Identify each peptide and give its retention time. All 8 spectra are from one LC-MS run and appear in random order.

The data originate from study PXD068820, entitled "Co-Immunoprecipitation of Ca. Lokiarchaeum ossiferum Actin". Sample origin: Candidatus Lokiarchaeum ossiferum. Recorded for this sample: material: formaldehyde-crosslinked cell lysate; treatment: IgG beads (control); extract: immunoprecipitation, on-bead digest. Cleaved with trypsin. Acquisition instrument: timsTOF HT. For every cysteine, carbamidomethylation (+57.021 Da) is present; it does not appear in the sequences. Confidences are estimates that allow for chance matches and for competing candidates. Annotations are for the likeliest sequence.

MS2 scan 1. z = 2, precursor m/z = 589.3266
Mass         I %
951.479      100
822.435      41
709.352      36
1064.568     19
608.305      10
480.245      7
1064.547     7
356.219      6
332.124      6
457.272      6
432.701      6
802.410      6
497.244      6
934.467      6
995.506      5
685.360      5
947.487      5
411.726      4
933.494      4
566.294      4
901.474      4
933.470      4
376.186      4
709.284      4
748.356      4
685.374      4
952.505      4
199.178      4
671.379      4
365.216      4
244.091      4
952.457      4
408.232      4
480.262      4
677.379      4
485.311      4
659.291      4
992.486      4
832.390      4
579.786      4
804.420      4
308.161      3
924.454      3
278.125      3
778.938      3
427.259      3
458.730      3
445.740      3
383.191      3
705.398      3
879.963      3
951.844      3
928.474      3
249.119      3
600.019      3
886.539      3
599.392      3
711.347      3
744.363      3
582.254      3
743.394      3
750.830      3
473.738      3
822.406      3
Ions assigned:
365.216 → y_3
480.245 → y_4
608.305 → y_5
709.352 → y_6
822.435 → y_7
411.726 → y_7^2
951.479 → y_8
1064.568 → y_9
356.219 → b_3
804.420 → y_7-18
933.470 → y_8-18
199.178 → a_2
244.091 → internal QD
Possible identities:
1. ILEITQDAFK | 0.99
Retention time: 44.7 min

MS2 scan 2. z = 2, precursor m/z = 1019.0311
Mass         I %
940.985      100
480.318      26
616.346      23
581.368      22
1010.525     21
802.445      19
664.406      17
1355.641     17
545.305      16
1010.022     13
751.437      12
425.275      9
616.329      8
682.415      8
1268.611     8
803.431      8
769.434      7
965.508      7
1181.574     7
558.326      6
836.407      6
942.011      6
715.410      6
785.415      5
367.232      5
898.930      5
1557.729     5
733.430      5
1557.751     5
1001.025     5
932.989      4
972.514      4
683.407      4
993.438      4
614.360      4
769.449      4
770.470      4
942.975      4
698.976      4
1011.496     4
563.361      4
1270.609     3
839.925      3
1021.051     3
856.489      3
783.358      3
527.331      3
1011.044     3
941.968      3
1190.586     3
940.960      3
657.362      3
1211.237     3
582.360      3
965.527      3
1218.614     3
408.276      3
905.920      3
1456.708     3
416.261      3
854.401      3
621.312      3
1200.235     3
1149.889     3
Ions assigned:
416.261 → y_3
545.305 → y_4
616.346 → y_5
715.410 → y_6
802.445 → y_7
965.508 → y_8
1181.574 → y_10
1268.611 → y_11
1355.641 → y_12
1456.708 → y_13
1557.729 → y_14
940.985 → y_17^2
367.232 → b_4
480.318 → b_5
581.368 → b_6
682.415 → b_7
769.449 → b_8
856.489 → b_9
785.415 → y_7-17
563.361 → b_6-18
664.406 → b_7-18
751.437 → b_8-18
1010.022 → parent-18^2
1010.525 → parent-17^2
425.275 → internal PLLT
Possible identities:
1. GVPLLTTSSDTYSVAEQIR | 0.99
Retention time: 50.0 min

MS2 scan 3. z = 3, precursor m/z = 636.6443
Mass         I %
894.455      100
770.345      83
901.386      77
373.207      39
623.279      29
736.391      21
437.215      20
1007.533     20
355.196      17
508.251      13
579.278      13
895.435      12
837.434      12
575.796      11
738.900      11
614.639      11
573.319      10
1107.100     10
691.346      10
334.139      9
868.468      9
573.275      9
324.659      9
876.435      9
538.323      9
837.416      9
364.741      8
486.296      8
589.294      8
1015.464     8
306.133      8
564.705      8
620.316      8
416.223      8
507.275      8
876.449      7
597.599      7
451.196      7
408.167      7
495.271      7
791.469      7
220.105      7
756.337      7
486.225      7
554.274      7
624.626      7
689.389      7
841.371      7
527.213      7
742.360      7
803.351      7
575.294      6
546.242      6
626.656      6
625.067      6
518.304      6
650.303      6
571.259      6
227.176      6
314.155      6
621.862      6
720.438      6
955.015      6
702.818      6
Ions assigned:
373.207 → y_3
486.296 → y_4
573.319 → y_5
736.391 → y_6
837.434 → y_7
894.455 → y_8
1007.533 → y_9
437.215 → b_4
508.251 → b_5
623.279 → b_6
770.345 → b_7
901.386 → b_8
451.196 → b_8^2
355.196 → y_3-18
876.449 → y_8-18
495.271 → y_9-18^2
702.818 → b_13-18^2
334.139 → internal ADF
Possible identities:
1. DHALADFMIGTYSLPEK | 0.99
Retention time: 54.8 min

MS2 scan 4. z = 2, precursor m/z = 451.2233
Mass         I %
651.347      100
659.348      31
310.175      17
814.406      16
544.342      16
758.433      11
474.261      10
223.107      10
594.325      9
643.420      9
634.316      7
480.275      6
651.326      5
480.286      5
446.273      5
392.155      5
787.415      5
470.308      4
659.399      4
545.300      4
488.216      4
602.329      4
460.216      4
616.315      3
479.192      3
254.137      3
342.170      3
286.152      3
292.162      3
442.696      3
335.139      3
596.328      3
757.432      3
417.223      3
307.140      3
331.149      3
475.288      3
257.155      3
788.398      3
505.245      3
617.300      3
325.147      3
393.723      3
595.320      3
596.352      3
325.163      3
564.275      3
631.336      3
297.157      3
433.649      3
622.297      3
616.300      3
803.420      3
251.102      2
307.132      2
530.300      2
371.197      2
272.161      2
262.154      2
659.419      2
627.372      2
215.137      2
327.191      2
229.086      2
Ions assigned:
310.175 → y_2
480.286 → y_4
594.325 → y_5
651.347 → y_6
814.406 → y_7
251.102 → b_2
479.192 → b_5
634.316 → y_6-17
223.107 → a_2
392.155 → internal YGNG
Possible identities:
1. SYGNGIYK | 0.99
Retention time: 22.5 min

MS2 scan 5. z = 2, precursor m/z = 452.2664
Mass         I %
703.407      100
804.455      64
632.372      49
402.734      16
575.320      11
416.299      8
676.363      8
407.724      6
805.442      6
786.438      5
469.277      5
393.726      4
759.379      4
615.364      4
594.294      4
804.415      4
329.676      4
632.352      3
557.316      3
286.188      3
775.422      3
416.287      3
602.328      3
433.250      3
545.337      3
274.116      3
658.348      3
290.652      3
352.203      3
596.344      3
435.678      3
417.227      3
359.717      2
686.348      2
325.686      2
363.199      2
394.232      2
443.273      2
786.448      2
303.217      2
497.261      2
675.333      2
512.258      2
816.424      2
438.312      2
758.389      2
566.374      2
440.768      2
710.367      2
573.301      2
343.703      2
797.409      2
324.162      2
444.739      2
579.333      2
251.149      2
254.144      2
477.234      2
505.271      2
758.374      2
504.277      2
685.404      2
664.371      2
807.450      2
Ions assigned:
303.217 → y_2
416.299 → y_3
545.337 → y_4
632.372 → y_5
703.407 → y_6
352.203 → y_6^2
804.455 → y_7
402.734 → y_7^2
286.188 → y_2-17
685.404 → y_6-18
786.448 → y_7-18
393.726 → y_7-18^2
Possible identities:
1. VTASEIRK | 0.99
Retention time: 14.4 min

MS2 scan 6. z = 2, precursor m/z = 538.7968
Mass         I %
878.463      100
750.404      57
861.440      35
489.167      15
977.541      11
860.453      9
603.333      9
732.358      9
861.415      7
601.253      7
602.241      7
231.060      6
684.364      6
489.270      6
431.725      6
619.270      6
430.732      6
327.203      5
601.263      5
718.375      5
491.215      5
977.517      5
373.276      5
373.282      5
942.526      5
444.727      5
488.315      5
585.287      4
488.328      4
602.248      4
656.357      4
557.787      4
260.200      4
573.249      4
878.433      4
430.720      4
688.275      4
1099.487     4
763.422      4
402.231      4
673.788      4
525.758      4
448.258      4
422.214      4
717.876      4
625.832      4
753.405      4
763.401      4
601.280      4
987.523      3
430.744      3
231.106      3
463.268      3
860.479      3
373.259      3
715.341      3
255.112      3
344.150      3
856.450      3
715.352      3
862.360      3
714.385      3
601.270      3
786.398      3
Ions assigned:
260.200 → y_2
373.282 → y_3
488.315 → y_4
603.333 → y_5
750.404 → y_6
878.463 → y_7
977.541 → y_8
489.270 → y_8^2
327.203 → b_3
860.453 → y_7-18
861.440 → y_7-17
430.732 → y_7-18^2
231.060 → internal DD
491.215 → internal FDDL
Possible identities:
1. VVQFDDLLK | 0.99
Retention time: 49.1 min

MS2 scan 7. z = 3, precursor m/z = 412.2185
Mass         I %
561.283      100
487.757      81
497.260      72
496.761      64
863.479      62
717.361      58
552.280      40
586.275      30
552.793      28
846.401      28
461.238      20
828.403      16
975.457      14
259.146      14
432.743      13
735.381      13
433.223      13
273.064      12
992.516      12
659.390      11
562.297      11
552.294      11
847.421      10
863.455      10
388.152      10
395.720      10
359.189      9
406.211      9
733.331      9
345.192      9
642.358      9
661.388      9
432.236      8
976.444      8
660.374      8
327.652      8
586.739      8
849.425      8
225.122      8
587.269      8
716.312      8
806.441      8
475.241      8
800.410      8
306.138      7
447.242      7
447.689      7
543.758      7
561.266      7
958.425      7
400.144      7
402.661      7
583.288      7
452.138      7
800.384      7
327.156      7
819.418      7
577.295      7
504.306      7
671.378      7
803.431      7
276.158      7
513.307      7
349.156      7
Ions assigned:
276.158 → y_2
659.390 → y_5
806.441 → y_6
863.479 → y_7
432.236 → y_7^2
992.516 → y_8
496.761 → y_8^2
561.283 → y_9^2
846.401 → b_7
642.358 → y_5-17
487.757 → y_8-18^2
552.280 → y_9-18^2
225.122 → b_2-18
828.403 → b_7-18
406.211 → parent-18^3
475.241 → internal GFNR
497.260 → y_8^2 13C
Possible identities:
1. LEEGFNRIEK | 0.99
Retention time: 26.7 min

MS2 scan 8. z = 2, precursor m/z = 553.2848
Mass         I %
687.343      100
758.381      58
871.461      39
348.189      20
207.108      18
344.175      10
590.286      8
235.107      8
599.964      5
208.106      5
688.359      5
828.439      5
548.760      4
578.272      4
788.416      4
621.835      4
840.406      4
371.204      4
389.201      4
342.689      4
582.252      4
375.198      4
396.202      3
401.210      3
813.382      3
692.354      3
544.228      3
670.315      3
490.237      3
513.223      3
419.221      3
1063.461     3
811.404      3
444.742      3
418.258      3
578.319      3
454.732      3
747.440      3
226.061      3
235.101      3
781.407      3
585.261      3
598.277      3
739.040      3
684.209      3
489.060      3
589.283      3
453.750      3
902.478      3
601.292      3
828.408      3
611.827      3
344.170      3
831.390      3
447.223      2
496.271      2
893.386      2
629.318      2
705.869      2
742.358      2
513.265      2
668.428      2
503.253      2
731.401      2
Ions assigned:
375.198 → y_3
503.253 → y_4
590.286 → y_5
687.343 → y_6
344.175 → y_6^2
758.381 → y_7
871.461 → y_8
235.107 → b_2
348.189 → b_3
419.221 → b_4
670.315 → y_6-17
Possible identities:
1. SFIAPSQAER | 0.99
Retention time: 28.1 min